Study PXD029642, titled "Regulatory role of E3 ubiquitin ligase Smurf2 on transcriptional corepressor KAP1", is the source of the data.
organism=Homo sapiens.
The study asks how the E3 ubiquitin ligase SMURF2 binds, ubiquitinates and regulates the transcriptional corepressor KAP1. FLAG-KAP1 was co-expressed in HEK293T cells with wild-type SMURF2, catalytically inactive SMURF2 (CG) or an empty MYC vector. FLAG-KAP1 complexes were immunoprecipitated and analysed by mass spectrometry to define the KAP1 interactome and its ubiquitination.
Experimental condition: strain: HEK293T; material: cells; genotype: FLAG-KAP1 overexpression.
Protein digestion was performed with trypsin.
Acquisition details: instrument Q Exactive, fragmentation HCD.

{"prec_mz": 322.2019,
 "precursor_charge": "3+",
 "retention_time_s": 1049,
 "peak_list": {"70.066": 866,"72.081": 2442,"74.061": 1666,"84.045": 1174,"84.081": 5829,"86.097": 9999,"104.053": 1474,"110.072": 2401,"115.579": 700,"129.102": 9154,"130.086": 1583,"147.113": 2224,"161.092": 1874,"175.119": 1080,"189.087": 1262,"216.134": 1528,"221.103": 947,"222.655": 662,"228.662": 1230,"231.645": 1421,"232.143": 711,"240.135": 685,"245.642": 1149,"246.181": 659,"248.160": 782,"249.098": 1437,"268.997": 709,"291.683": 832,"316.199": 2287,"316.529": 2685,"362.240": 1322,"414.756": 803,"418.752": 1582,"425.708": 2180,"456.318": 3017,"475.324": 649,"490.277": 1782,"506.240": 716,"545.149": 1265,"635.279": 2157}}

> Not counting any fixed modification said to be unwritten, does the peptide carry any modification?
Yes. Mods: cyclisation to pyroglutamate on the N-terminus.

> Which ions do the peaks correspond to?
| m/z | ion |
|---|---|
| 147.11 | y1 +K |
| 74.06 | y1²⁺ |
| 362.24 | y3 +SK |
| 475.32 | y4 +I |
| 240.14 | b2 +[Gln->pyro-Glu]-QK |
| 490.28 | b4 +IH |
| 245.64 | b4²⁺ |
| 129.10 | y1-H2O |
| 130.09 | y1-NH3 |
| 84.05 | a1 |
| 316.20 | precursor-H2O³⁺ |
| 316.53 | precursor-NH3³⁺ |
| 84.08 | imm(K-NH3) |
| 86.10 | imm(L/I) |
| 110.07 | imm(H) |

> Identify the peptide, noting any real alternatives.
[Gln->pyro-Glu]-QKIHISKK (98%)

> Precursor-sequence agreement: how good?
The theoretical m/z is 322.2028, which gives an error of -2.8 ppm.